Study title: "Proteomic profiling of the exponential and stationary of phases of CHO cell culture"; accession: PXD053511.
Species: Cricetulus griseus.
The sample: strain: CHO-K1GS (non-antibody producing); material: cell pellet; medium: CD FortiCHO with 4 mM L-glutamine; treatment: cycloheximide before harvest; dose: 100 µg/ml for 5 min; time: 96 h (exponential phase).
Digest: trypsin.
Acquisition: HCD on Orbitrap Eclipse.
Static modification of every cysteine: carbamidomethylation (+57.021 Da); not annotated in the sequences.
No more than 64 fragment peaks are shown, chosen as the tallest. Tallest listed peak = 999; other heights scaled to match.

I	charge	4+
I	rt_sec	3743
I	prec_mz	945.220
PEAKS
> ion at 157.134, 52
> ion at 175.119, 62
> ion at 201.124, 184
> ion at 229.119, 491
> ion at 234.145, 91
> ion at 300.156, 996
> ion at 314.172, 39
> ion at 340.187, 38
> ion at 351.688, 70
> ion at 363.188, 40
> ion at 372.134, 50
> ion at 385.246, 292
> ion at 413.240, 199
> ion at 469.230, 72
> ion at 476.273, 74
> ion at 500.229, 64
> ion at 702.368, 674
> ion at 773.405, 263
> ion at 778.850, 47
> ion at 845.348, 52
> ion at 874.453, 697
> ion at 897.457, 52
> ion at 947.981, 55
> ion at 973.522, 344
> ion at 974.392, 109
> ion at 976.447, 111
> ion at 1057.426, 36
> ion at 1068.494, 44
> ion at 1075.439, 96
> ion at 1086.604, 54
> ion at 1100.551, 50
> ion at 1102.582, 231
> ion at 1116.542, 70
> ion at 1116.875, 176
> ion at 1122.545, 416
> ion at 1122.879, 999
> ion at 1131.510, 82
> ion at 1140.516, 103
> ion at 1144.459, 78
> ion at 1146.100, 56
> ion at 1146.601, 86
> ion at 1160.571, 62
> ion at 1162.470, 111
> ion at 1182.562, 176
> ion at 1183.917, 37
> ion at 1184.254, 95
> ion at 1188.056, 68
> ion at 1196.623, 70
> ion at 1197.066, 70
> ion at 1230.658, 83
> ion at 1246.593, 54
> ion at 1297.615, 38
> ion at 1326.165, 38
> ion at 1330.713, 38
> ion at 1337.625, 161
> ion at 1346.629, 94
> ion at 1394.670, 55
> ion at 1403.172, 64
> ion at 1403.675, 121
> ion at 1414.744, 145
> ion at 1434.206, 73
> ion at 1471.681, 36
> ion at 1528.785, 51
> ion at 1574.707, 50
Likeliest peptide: VEAIPNCKSEEETSPLVTHQNPSGSLVTAPELESK
Reliability: 0.99
Modified residues: only the fixed ones; Calculated monoisotopic mass: 3776.8415 Da; Intensity explained: 83%; Backbone bonds with an ion: 19 of 34; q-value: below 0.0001
Interpreted peaks: 234.15 y2, 363.19 y3, 476.27 y4, 702.37 y6, 351.69 y6++, 773.41 y7, 874.45 y8, 973.52 y9, 1086.60 y10, 1230.66 y12, 1414.74 y14, 1528.79 y15, 897.46 y17++, 947.98 y18++, 1102.58 y21++, 1146.10 y22++, 1196.62 y23++, 1122.55 y31+++, 1183.92 y33+++, 229.12 b2, 300.16 b3, 413.24 b4, 1574.71 b14, 1182.56 b21++, 1346.63 b25++, 1403.17 b26++, 778.85 b14-H2O++, 1116.54 b20-H2O++, 1337.63 b25-H2O++, 1394.67 b26-NH3++, 201.12 a2, 385.25 a4, 314.17 internal-EAI, 340.19 internal-PEL, 372.13 internal-PNC, 469.23 internal-PELE, 500.23 internal-PNCK, 1122.88 y31+++ M+1, 1146.60 y22++ M+1, 1184.25 y33+++ M+1, 1403.68 b26++ M+1